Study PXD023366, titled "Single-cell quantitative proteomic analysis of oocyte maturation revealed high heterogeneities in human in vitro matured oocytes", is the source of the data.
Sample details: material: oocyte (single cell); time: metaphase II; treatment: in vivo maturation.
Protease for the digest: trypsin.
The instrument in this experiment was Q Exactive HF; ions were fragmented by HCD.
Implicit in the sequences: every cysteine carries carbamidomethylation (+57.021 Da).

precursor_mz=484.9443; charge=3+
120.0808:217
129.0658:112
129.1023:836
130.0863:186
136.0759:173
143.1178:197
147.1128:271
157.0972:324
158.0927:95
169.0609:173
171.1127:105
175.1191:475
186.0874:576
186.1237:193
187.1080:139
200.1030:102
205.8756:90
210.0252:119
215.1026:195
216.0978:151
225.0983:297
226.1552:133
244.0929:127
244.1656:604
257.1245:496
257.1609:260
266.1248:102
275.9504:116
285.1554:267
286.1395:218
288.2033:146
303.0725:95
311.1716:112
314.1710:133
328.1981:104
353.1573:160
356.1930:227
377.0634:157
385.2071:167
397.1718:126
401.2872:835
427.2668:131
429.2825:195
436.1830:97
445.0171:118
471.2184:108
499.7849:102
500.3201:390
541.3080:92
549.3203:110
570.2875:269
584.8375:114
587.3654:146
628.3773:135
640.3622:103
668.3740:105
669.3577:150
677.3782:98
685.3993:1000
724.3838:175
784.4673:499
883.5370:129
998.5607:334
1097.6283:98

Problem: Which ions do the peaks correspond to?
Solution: 147.1128 -> y1 +K, 244.1656 -> y2 +P, 429.2825 -> y4 +GK, 500.3201 -> y5 +A, 628.3773 -> y6 +Q, 685.3993 -> y7 +G, 784.4673 -> y8 +V, 883.5370 -> y9 +V, 998.5607 -> y10 +D, 499.7849 -> y10++, 1097.6283 -> y11 +V, 549.3203 -> y11++, 584.8375 -> y12++ +A, 677.3782 -> y14++ +GQ, 157.0972 -> b2 +VG, 285.1554 -> b3 +Q, 356.1930 -> b4 +A, 570.2875 -> b6 +VD, 669.3577 -> b7 +V, 130.0863 -> y1-NH3, 226.1552 -> y2-H2O, 668.3740 -> y7-NH3, 129.1023 -> a2, 257.1609 -> a3, 328.1981 -> a4, 129.0658 -> AG internal, 143.1178 -> AV-CO internal, 158.0927 -> GQ-CO internal, 171.1127 -> AV internal, 186.0874 -> GQ internal, 186.1237 -> GK internal, 187.1080 -> VD-CO internal, 200.1030 -> QA internal, 215.1026 -> VD internal, 257.1245 -> GQA internal, 286.1395 -> AVD internal, 314.1710 -> VDV internal, 385.2071 -> AVDV internal

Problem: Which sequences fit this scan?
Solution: VGQAVDVVGQAGKPK (confidence 0.99)

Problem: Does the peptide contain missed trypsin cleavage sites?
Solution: None present.

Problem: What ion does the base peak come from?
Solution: You are looking at y7 at m/z 685.3993, which corresponds to the last 7 residues (GQAGKPK), charge 1+.

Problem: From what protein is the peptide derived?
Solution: 26S proteasome non-ATPase regulatory subunit 2 (PSMD2, Q13200), residues 846 to 860.

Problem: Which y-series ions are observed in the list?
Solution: y1, y2, y4, y5, y6, y7, y8, y9, y10, y11, y12 and y14.